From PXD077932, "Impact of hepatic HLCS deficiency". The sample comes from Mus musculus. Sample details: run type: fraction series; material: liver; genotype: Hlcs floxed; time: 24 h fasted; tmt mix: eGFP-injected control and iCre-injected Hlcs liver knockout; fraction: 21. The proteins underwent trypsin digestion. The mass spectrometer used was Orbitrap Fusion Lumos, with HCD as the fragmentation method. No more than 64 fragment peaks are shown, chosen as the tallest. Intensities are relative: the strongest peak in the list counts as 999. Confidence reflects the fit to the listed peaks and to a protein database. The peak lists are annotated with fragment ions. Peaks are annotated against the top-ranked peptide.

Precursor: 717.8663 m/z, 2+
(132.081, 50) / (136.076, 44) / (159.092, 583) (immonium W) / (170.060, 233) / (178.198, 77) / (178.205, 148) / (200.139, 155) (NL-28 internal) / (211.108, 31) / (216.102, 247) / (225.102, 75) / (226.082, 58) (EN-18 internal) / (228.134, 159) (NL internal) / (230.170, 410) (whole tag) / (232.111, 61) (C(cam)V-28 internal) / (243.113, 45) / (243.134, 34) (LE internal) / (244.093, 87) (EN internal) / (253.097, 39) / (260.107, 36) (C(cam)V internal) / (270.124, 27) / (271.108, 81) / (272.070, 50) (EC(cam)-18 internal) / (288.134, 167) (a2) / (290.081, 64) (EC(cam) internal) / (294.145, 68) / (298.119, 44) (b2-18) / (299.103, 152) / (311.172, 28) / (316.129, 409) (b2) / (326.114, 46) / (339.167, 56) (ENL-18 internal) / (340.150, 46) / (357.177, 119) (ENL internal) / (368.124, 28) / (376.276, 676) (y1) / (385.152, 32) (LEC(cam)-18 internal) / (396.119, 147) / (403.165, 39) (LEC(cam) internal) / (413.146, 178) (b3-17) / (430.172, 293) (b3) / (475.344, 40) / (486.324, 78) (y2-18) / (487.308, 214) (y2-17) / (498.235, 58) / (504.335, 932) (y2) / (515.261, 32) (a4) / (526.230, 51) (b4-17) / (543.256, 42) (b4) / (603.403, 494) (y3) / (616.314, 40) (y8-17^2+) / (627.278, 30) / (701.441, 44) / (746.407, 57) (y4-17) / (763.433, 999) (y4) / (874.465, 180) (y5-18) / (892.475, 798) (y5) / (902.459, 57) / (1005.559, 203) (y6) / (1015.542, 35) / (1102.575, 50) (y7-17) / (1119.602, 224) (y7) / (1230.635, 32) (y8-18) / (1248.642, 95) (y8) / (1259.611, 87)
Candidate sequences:
  WENLEC(cam)VQK(tmt) 99%
PTMs: carbamidomethylation on C6 and a TMT 6/10/11-plex tag on K9
Formula: C60[13C]4H100N15[15N]O19S
Precursor mass error: +0.3 ppm
Intensity explained: 81%
Backbone bonds with an ion: 8 of 8
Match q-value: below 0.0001
Taxon: Mus musculus